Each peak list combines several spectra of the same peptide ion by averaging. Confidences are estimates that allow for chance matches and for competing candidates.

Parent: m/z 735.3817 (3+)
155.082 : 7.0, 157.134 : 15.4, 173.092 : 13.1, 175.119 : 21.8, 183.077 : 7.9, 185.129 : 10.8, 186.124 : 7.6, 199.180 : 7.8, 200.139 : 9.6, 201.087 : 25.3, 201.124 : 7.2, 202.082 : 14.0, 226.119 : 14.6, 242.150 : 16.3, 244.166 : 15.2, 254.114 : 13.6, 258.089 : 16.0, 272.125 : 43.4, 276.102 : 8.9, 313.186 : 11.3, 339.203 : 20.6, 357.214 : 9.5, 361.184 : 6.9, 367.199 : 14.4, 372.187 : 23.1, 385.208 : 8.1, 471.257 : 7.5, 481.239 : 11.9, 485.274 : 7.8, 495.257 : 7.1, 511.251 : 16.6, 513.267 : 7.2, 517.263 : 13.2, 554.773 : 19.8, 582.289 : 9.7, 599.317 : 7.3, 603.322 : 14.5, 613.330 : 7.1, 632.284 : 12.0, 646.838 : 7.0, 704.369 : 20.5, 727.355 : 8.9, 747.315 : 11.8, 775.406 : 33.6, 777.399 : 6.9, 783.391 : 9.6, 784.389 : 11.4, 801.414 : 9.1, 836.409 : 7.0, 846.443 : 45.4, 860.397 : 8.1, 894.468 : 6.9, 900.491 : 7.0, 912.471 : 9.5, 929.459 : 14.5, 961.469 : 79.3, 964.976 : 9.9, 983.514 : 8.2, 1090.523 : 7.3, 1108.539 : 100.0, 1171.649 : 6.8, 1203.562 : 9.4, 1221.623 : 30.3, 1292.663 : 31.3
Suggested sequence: EAAIQVSNVAIFNAT[+27.9949]TGKADR
P(correct): 50%
Not ruled out: EAAIQVSNVAIFNATT[+27.9949]GKADR [50%]
Same sequence; the site is what is uncertain.
Fragment assignments, assuming the first:
157.134	internal AI-CO
173.092	a2
175.119	y1
183.077	b2-H2O
185.129	internal AI
186.124	internal GK
200.139	internal KA
201.087	b2
202.082	internal SN
242.150	internal IQ
254.114	b3-H2O
272.125	b3
313.186	internal AIQ
357.214	a4
361.184	y3
367.199	b4-H2O
372.187	internal SNVA
385.208	b4
481.239	y9 2+
485.274	a5
495.257	b5-H2O
513.267	b5
554.773	y10 2+
646.838	y12 2+
846.443	y16 2+
894.468	b9-H2O
912.471	b9
961.469	y9
983.514	b10
1090.523	y10-H2O
1108.539	y10
1221.623	y11
1292.663	y12

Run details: Species sampled: Escherichia coli. The spectra were recorded with HCD fragmentation.